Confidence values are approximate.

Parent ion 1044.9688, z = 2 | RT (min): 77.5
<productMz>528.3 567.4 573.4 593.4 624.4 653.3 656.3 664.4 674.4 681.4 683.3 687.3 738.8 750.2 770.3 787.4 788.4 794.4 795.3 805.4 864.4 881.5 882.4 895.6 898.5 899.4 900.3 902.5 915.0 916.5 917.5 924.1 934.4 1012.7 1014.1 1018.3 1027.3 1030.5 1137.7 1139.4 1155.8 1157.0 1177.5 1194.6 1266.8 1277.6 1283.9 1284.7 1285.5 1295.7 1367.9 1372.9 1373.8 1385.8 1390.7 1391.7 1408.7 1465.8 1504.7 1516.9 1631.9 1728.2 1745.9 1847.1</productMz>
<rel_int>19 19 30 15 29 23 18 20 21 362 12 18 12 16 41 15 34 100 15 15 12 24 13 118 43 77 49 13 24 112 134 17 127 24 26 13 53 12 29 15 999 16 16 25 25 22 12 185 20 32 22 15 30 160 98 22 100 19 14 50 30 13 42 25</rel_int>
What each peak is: 567.4 y5; 624.4 y6 +G; 681.4 y7 +G; 794.4 y8 +I; 895.6 y9 +T; 1155.8 y11 +PY; 1284.7 y12 +E; 1385.8 y13 +T; 1516.9 y14 +M; 1631.9 y15 +D; 1745.9 y16 +N; 1847.1 y17 +T; 573.4 b5; 805.4 b7 +MT; 934.4 b8 +E; 1194.6 b10 +PY; 1295.7 b11 +T; 1408.7 b12 +I; 1465.8 b13 +G; 664.4 y7-NH3; 1137.7 y11-H2O; 1266.8 y12-H2O; 1367.9 y13-H2O; 915.0 y17-H2O²⁺; 687.3 b6-NH3; 787.4 b7-H2O; 788.4 b7-NH3; 916.5 b8-H2O; 917.5 b8-NH3; 1277.6 b11-H2O; 1390.7 b12-H2O; 1504.7 b14-H2O; 795.3 y8 M+1
Rank 1: NQTNDMTEPYTIGGGTYAR, secure
Theoretical neutral mass: 2087.9218 Da
Error: +0.6 ppm
Intensity explained: 81%
Bonds covered: 12 of 18
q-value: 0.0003
Protein's organism: Staphylococcus aureus
Precursor neutral mass: 2087.923 Da
Stretches of unproven order: N1-Q2, P9-Y10, G15-R19

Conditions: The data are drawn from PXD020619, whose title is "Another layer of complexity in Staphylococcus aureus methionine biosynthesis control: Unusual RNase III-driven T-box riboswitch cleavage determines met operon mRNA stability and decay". This one is from Staphylococcus aureus subsp. aureus str. Newman. Digestion: trypsin. The peptide ions were fragmented by CID. MS2 resolution: low (0.5 m/z tolerance).